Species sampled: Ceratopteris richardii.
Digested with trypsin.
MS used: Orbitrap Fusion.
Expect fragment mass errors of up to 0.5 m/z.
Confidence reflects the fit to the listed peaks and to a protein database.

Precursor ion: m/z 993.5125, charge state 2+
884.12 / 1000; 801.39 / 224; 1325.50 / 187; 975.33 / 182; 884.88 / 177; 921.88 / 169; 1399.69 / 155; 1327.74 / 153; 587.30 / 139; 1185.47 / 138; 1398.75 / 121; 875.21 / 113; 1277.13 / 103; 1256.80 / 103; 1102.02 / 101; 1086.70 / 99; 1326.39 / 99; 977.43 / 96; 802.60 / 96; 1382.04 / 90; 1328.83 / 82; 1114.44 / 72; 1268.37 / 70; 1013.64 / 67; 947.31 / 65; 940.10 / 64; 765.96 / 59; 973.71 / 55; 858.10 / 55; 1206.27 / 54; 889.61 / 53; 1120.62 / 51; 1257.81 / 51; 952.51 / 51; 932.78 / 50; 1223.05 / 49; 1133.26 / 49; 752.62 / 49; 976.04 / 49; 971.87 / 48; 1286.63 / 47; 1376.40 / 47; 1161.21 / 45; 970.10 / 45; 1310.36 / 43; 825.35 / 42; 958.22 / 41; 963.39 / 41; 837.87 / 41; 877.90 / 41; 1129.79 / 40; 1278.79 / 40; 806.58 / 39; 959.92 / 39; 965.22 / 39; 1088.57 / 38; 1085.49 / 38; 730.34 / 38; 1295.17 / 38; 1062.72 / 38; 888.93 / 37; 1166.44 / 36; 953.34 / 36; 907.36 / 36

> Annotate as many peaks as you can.
* 587.30 = y5
* 730.34 = b9
* 801.39 = y7
* 884.12 = y17-H2O++
* 1013.64 = y9
* 1185.47 = b13
* 1256.80 = y11
* 1257.81 = y11 13C
* 1286.63 = b14
* 1327.74 = y12
* 1328.83 = y12 13C
* 1398.75 = y13
* 1399.69 = b15

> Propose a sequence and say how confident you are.
GGSDAAEAAQDLVTILEAVR, 0.99

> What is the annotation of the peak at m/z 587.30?
The signal at m/z 587.30 is annotated y5: the last 5 residues (LEAVR), charge 1+.

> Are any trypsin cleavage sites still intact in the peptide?
Zero.

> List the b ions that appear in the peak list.
b9, b13, b14 and b15.

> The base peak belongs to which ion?
The ion y17-H2O++ accounts for m/z 884.12: the last 17 residues (DAAEAAQDLVTILEAVR), charge 2+ after loss of water.